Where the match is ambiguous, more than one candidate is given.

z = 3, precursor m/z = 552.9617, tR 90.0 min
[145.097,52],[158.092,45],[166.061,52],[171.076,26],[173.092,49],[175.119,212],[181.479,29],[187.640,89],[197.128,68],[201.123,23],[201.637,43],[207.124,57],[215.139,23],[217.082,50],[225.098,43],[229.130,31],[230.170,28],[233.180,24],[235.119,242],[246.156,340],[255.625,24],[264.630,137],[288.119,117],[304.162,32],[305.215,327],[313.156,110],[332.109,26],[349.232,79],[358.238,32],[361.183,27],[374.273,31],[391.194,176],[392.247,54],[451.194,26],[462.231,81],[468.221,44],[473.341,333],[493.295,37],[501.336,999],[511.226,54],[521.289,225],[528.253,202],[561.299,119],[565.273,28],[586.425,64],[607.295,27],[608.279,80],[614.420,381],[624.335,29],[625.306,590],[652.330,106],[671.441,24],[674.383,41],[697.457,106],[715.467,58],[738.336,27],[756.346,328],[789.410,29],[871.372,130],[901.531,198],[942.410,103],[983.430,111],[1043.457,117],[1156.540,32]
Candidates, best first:
  [+304.2071]-PVLTADMPHSER: 0.99
Elemental formula: C65[13C]7H118N18[15N]2O22S | Theoretical neutral mass: 1655.8626 Da | Error: +0.4 ppm | Matched intensity: 76% | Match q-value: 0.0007 | From protein: A-kinase anchor protein 12 (Akap12, Q9WTQ5) | Protein positions: 1334-1345 | Neutral mass: 1655.863 Da | Order not fixed by the main ion series: P1-V2
Peak identities:
[145.097,52] (TA-CO internal),[158.092,45] (y(1)-NH3),[166.061,52] (unassigned),[171.076,26] (unassigned),[173.092,49] (TA internal),[175.119,212] (y(1)),[181.479,29] (unassigned),[187.640,89] (unassigned),[197.128,68] (LT-H2O internal),[201.123,23] (unassigned),[201.637,43] (unassigned),[207.124,57] (PH-CO internal),[215.139,23] (LT internal),[217.082,50] (SE internal),[225.098,43] (HS internal),[229.130,31] (unassigned),[230.170,28] (unassigned),[233.180,24] (unassigned),[235.119,242] (PH internal),[246.156,340] (unassigned),[255.625,24] (y(4)-H2O++),[264.630,137] (y(4)++),[288.119,117] (TAD internal),[304.162,32] (y(2)),[305.215,327] (intact tag),[313.156,110] (y(5)++),[332.109,26] (unassigned),[349.232,79] (unassigned),[358.238,32] (unassigned),[361.183,27] (unassigned),[374.273,31] (a(1)),[391.194,176] (y(3)),[392.247,54] (unassigned),[451.194,26] (PHSE internal),[462.231,81] (unassigned),[468.221,44] (unassigned),[473.341,333] (a(2)),[493.295,37] (unassigned),[501.336,999] (b(2)),[511.226,54] (y(4)-NH3),[521.289,225] (unassigned),[528.253,202] (y(4)),[561.299,119] (unassigned),[565.273,28] (unassigned),[586.425,64] (a(3)),[607.295,27] (y(5)-H2O),[608.279,80] (y(5)-NH3),[614.420,381] (b(3)),[624.335,29] (unassigned),[625.306,590] (y(5)),[652.330,106] (unassigned),[671.441,24] (unassigned),[674.383,41] (unassigned),[697.457,106] (b(4)-H2O),[715.467,58] (b(4)),[738.336,27] (y(6)-H2O),[756.346,328] (y(6)),[789.410,29] (unassigned),[871.372,130] (y(7)),[901.531,198] (b(6)),[942.410,103] (y(8)),[983.430,111] (unassigned),[1043.457,117] (y(9)),[1156.540,32] (y(10))

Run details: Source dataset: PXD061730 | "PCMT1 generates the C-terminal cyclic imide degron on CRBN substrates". The study's record names Homo sapiens and Mus musculus. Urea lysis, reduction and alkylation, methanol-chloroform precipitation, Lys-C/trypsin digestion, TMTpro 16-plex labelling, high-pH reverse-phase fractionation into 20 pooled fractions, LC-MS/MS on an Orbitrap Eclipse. Recorded for this sample: run type: fraction series; material: hippocampus; tmt channels: wild type and Crbn knockout mice (4 each); fraction: 4. Protein cleavage by trypsin. Instrument used: Orbitrap Eclipse. Fragmentation used: HCD.